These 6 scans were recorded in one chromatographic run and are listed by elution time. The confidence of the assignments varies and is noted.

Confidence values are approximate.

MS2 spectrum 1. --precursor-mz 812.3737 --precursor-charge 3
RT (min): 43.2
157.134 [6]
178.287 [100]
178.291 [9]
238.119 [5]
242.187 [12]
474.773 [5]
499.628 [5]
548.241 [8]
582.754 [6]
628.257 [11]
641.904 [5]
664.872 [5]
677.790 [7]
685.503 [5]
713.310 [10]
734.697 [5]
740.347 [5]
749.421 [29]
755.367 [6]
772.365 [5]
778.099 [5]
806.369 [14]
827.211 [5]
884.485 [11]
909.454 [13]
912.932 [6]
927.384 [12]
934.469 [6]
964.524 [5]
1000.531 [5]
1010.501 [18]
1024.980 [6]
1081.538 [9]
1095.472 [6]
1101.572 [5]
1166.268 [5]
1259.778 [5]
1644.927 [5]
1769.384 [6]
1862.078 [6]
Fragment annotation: 909.454 = y8, 1010.501 = y9, 1081.538 = y10, 927.384 = b7, 1095.472 = b9, 548.241 = b9(2+), 628.257 = b10(2+), 677.790 = b11(2+), 713.310 = b12(2+), 806.369 = prec-H2O(3+)
Suggested sequence: LC(cam)EHC(cam)LNPAC(cam)VATC(pam)PSGAIYK 35%
Precursor neutral mass: 2434.099 Da

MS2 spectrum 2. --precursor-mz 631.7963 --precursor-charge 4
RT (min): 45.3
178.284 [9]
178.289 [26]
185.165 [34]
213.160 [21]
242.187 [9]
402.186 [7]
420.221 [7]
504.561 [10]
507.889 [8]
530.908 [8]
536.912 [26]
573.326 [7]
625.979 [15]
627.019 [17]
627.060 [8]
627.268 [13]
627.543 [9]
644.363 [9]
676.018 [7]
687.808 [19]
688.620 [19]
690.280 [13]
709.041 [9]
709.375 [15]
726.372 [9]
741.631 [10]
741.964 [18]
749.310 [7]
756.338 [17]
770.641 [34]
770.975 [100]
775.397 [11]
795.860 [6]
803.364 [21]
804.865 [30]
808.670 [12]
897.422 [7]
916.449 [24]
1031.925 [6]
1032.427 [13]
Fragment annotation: nothing assigned
Suggested sequence: not identified
Precursor neutral mass: 2523.156 Da

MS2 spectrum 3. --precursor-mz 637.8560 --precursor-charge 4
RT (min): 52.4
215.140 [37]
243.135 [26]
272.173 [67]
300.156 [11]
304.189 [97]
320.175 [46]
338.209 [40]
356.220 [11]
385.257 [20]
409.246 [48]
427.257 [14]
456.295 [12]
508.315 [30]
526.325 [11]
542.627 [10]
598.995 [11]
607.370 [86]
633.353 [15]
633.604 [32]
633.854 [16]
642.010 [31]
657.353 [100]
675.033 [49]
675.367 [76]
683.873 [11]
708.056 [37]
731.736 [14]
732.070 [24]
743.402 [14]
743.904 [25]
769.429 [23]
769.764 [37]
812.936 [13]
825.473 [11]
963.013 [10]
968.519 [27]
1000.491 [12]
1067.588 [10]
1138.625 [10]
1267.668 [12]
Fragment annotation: nothing assigned
Suggested sequence: unknown
Precursor neutral mass: 2547.395 Da

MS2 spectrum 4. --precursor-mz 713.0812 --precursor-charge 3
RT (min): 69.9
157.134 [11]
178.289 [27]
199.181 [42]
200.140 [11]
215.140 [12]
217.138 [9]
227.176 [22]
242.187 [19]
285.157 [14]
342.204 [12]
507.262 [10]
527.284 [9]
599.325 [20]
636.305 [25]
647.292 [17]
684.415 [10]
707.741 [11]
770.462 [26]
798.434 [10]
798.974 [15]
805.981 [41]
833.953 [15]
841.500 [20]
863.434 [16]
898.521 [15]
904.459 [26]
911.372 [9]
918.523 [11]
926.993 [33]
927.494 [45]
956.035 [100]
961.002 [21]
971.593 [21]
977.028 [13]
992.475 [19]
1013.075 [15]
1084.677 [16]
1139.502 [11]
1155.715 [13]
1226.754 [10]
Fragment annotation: nothing assigned
Suggested sequence: no peptide assigned
Precursor neutral mass: 2136.222 Da

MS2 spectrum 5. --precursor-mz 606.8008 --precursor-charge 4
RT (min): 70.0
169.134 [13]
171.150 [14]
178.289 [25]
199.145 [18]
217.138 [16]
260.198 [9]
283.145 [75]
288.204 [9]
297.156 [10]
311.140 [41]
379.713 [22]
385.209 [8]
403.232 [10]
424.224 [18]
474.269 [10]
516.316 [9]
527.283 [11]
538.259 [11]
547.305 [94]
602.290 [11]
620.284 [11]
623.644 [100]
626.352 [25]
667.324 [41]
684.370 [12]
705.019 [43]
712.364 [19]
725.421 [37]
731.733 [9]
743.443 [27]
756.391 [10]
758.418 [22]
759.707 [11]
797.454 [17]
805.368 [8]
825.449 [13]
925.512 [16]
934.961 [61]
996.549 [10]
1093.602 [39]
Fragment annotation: 260.198 = y2, 934.961 = y16(2+), 623.644 = y16(3+), 667.324 = y17(3+), 705.019 = y18(3+), 311.140 = b2, 424.224 = b3, 283.145 = a2, 602.290 = prec-NH3(4+)
Suggested sequence: FYLMPQNVHFEHAAAMFELK isolated at M+1 40%
Precursor neutral mass: 2423.174 Da (M+1 peak)

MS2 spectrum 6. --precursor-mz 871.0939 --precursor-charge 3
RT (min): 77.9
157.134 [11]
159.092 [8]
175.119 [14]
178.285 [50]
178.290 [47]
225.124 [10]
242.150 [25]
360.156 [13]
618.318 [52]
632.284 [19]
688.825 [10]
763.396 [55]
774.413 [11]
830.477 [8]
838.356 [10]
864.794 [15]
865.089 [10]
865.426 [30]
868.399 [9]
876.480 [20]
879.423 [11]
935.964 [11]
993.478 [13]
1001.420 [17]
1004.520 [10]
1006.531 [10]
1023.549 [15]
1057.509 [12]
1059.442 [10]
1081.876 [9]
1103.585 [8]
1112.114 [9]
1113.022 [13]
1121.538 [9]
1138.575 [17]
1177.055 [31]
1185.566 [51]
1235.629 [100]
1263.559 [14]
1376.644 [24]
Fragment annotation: 175.119 = y1, 763.396 = y7, 876.480 = y8, 1023.549 = y9, 1138.575 = y10, 1235.629 = y11, 618.318 = y11(2+), 879.423 = y16(2+), 935.964 = y17(2+), 993.478 = y18(2+), 1057.509 = y19(2+), 1121.538 = y20(2+), 1185.566 = y21(2+), 242.150 = b2, 1263.559 = b11, 1376.644 = b12, 1006.531 = y9-NH3, 1113.022 = y20-NH3(2+), 1177.055 = y21-NH3(2+), 225.124 = b2-NH3, 865.089 = prec-H2O(3+), 865.426 = prec-NH3(3+), 360.156 = int(PDF)
Suggested sequence: IQQQQDIDNGTLPDFISETASIR plus a sodium ion in place of a proton (+21.982 Da), site not determined 90%
Precursor neutral mass: 2610.260 Da

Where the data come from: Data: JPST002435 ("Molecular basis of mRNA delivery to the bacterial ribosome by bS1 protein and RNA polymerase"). The specimen is from Escherichia coli. The study examines how the 30S ribosomal subunit is recruited to mRNAs by ribosomal protein bS1 and RNA polymerase, combining cryo-EM, single-molecule fluorescence and whole-cell cross-linking mass spectrometry. These runs are peptide size-exclusion fractions of one cross-linked E. coli sample enriched by RNA polymerase (RpoB) pull-down, each injected once or twice. Sample details: fraction: peptide SEC fraction 8. The sample was digested using trypsin. Which instrument and fragmentation? Orbitrap Fusion Lumos and HCD.